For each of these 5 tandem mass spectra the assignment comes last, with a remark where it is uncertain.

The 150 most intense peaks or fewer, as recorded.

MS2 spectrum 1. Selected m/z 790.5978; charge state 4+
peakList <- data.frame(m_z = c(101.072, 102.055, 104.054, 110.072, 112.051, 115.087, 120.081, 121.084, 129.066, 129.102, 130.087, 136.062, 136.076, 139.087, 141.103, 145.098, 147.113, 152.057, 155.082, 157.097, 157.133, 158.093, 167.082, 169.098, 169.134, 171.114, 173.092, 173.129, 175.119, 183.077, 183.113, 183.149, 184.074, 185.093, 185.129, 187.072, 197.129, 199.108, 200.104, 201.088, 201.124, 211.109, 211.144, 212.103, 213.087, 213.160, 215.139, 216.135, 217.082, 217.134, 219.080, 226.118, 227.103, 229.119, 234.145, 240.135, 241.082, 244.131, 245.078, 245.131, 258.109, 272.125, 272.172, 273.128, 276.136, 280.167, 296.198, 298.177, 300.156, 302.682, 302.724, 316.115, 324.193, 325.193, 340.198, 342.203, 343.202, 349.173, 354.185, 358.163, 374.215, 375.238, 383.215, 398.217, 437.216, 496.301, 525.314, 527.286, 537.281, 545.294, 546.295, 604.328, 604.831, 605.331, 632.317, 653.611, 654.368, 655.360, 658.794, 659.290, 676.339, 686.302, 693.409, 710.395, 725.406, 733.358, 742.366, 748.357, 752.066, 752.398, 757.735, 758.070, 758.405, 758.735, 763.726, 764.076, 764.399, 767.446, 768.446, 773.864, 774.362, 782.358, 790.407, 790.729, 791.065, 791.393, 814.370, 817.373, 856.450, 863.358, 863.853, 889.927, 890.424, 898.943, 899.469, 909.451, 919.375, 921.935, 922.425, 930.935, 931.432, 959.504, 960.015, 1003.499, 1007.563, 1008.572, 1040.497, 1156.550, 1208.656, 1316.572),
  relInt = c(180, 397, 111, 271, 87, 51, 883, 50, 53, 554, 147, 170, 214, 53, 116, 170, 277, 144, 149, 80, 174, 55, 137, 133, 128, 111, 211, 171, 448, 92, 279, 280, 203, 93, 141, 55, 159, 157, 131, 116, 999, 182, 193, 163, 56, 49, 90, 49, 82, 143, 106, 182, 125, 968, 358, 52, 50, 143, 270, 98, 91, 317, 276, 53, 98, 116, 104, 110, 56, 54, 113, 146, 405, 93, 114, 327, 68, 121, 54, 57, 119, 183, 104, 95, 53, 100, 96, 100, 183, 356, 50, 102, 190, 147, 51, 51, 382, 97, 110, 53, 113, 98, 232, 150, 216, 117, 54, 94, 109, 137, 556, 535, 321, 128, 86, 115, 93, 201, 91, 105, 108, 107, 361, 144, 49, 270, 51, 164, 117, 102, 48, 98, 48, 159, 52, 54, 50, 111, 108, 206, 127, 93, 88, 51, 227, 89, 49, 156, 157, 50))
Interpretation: unidentified

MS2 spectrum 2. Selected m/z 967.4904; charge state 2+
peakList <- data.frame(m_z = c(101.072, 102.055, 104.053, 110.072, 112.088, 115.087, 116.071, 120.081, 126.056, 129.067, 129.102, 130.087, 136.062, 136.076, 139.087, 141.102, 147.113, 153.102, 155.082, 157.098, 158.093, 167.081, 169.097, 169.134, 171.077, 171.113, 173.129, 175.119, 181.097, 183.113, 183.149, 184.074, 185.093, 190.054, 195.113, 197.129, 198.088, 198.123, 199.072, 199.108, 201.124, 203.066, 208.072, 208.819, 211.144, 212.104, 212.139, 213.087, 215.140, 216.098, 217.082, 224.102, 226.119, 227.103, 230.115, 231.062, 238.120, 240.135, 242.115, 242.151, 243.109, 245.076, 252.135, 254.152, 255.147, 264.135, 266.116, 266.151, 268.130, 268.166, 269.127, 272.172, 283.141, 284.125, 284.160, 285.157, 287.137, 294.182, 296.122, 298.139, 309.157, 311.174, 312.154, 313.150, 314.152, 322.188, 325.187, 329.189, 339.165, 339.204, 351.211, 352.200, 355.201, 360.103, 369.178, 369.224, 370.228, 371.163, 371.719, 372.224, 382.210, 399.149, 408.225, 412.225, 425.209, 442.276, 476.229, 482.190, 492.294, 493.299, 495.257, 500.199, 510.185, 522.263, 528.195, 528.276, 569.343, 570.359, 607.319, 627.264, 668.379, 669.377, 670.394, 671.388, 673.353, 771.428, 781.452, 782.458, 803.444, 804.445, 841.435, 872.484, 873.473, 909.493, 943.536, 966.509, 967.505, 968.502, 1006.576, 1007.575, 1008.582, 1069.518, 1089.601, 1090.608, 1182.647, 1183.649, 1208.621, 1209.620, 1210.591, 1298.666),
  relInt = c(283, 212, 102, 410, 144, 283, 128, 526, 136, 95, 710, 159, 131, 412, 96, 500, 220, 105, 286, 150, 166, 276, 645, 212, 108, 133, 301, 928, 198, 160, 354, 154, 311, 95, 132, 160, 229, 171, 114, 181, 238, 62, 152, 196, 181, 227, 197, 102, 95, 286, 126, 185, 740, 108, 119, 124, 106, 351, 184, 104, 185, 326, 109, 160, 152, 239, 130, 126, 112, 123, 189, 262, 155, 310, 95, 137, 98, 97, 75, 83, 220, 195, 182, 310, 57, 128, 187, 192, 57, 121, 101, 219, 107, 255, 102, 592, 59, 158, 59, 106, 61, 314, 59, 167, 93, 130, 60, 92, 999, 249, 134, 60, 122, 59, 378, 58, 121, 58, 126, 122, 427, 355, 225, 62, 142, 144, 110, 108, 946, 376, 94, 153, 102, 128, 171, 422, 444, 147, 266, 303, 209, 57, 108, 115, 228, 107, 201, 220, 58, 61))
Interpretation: unknown

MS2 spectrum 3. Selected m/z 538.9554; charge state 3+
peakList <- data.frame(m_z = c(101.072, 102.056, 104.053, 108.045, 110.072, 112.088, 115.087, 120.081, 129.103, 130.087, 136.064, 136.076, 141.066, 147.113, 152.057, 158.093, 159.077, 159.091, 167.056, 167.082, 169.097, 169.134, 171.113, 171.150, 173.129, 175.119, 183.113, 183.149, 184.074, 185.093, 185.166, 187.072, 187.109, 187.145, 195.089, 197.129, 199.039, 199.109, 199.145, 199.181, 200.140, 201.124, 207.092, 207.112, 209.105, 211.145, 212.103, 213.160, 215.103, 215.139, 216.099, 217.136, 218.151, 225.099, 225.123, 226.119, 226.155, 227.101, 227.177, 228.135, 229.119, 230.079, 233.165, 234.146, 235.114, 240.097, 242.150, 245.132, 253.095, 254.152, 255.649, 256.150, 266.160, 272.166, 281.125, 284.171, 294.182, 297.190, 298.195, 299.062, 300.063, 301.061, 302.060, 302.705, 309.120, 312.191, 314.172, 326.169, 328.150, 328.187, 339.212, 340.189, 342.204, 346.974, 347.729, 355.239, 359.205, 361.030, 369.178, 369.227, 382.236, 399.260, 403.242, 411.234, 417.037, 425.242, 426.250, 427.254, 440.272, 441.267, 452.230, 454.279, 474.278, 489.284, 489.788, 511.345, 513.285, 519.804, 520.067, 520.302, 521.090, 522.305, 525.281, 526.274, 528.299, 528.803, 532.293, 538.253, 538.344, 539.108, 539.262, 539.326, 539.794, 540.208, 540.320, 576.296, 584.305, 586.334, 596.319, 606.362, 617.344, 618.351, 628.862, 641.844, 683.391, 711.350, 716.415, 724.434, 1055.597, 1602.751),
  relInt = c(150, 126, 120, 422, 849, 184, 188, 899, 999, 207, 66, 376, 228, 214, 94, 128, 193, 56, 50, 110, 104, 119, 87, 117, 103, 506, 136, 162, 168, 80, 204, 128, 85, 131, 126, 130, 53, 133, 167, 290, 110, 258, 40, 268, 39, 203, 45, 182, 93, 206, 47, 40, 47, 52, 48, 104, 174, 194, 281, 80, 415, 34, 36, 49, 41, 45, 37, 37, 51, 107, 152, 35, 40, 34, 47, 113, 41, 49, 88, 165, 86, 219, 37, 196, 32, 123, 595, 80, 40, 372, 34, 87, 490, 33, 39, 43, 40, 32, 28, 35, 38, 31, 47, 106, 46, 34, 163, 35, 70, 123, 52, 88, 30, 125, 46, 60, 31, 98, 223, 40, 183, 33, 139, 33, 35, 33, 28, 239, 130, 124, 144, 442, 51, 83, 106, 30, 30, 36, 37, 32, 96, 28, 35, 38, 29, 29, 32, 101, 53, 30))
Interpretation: none found

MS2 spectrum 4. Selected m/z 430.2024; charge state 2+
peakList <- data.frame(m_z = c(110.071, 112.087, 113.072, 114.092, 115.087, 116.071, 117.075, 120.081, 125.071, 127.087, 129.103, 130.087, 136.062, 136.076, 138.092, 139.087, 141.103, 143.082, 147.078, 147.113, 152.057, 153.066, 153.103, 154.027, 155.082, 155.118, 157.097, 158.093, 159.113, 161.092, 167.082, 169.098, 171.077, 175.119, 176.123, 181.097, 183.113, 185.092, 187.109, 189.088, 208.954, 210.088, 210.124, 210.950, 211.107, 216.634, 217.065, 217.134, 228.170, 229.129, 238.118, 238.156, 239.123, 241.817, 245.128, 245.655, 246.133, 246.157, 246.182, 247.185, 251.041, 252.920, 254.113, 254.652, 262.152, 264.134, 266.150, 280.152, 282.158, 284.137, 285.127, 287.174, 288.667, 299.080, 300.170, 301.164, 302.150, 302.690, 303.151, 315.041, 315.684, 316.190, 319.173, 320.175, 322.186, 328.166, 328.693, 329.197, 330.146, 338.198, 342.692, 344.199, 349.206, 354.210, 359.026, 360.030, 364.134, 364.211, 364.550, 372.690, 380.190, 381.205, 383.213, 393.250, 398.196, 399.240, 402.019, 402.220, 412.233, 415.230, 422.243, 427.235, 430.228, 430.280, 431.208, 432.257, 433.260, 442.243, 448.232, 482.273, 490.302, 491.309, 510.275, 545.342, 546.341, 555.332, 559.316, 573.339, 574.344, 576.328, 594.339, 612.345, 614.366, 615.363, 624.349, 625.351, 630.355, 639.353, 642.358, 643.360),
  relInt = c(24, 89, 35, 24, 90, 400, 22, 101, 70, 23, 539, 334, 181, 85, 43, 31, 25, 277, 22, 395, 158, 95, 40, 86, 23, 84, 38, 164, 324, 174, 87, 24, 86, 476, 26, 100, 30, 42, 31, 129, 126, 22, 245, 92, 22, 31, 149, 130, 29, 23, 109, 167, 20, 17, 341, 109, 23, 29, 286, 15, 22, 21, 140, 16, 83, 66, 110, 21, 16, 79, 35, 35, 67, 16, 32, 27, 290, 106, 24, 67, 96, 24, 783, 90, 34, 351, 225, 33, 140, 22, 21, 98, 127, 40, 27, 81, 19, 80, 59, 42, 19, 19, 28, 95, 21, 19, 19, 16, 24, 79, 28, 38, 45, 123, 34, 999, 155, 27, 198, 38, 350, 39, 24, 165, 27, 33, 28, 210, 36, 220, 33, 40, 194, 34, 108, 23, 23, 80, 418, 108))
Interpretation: STT[Phospho]PFVK [fairly confident]
Modified residues: phosphorylation on T3
Calculated mass: 858.3888 Da
Mass error: +1.6 ppm
Intensity explained: 20%
Backbone bonds with an ion: 5 of 6
Residues the ladder does not order: S1-T2
Fragment assignments: 120.081 = imm. F; 129.103 = y_1-H2O; 130.087 = y_1-NH3; 147.113 = y_1; 161.092 = a_2; 171.077 = b_2-H2O; 189.088 = b_2; 228.170 = y_2-H2O; 245.655 = y_4^2+; 246.157 = y_4^2+ isotope; 246.182 = y_2; 247.185 = y_2 isotope; 287.174 = y_5-H3PO4^2+; 393.250 = y_3; 490.302 = y_4; 491.309 = y_4 isotope; 573.339 = y_5-H3PO4; 574.344 = y_5-H3PO4 isotope

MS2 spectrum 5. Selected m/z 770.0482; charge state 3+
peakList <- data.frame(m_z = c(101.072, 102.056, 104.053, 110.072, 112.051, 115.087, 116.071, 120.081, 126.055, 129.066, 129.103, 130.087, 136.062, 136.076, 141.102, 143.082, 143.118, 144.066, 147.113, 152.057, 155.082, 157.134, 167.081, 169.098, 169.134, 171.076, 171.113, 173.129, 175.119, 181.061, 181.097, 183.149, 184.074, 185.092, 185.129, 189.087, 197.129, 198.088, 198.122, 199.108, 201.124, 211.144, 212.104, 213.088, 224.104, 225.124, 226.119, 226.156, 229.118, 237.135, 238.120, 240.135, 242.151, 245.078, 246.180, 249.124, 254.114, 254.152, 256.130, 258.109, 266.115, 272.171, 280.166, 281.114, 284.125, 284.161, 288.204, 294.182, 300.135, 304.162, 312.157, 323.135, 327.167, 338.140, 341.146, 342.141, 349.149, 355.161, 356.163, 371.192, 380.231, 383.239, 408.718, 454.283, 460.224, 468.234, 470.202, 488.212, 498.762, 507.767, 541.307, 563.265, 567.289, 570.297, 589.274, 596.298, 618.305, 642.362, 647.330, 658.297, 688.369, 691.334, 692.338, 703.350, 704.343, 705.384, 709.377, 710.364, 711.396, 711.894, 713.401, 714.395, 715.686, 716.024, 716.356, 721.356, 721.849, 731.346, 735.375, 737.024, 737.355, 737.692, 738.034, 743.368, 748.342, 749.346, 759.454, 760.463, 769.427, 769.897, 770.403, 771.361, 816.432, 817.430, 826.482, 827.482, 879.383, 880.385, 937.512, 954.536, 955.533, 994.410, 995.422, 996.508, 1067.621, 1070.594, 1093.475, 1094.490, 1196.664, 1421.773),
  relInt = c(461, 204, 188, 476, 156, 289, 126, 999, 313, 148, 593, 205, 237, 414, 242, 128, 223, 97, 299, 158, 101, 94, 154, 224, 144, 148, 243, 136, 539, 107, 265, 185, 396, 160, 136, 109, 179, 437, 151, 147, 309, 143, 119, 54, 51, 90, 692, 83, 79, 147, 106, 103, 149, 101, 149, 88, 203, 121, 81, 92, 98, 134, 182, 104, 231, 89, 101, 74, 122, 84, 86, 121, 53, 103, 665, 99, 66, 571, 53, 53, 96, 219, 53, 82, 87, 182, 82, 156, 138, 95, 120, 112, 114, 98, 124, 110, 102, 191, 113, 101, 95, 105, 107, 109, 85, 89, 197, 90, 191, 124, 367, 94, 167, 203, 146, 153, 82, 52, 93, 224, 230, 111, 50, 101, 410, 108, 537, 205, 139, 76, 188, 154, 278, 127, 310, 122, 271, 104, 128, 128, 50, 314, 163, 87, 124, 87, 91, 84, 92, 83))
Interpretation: unidentified

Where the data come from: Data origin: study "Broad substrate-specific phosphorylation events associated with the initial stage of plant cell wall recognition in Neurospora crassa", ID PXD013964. The sample originates from Neurospora crassa. Peptides were generated by digestion with trypsin. MS/MS acquired on Q Exactive.